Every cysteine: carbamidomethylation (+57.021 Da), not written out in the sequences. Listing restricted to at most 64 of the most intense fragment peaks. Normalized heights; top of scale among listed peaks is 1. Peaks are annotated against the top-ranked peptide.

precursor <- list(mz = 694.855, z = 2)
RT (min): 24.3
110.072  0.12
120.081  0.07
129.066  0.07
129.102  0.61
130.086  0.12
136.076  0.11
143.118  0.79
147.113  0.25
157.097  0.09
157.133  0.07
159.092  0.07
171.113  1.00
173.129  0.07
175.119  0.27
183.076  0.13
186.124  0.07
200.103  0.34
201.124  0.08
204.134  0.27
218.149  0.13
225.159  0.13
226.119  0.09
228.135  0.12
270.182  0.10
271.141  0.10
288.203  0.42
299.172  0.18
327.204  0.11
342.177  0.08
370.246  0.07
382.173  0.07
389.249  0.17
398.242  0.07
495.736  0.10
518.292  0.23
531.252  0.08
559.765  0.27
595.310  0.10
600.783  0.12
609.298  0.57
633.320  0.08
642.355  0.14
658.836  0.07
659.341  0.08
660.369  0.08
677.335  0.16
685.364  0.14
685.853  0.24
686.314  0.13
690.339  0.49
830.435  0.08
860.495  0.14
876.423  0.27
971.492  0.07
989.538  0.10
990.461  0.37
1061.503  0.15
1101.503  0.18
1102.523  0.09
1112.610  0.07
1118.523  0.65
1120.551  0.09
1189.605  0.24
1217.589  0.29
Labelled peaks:
y1 +R	175.119
y2 +L	288.203
y5 +EKD	660.369
y7 +TV	860.495
y8 +E	989.538
y10 +AE	1189.605
y10^2+	595.310
y11^2+ +Q	659.341
b2 +AQ	200.103
b3 +A	271.141
b10	1101.503
y5-H2O	642.355
b2-NH3	183.076
b4-H2O	382.173
prec-H2O^2+	685.853
ID: AQAEETVEKDLR
Estimated confidence: 0.95
PTMs: none
Molecular formula: C57H97N17O23
Explained intensity: 21%
Backbone bonds with an ion: 8 of 11
Residues the ladder does not order: T6-V7, E8-D10
Probably mixed in: AVVGANWGDEGKGK (2+, m/z 694.35): y1 147.113, b2 171.113, y2 204.134, b3 270.182, b4 327.204, y4 389.249, b5 398.242, y5 518.292, y6 633.320, y7 690.339, y8 876.423, y9 990.461, y10 1061.503, y11 1118.523, y12 1217.589

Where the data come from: Digested with trypsin.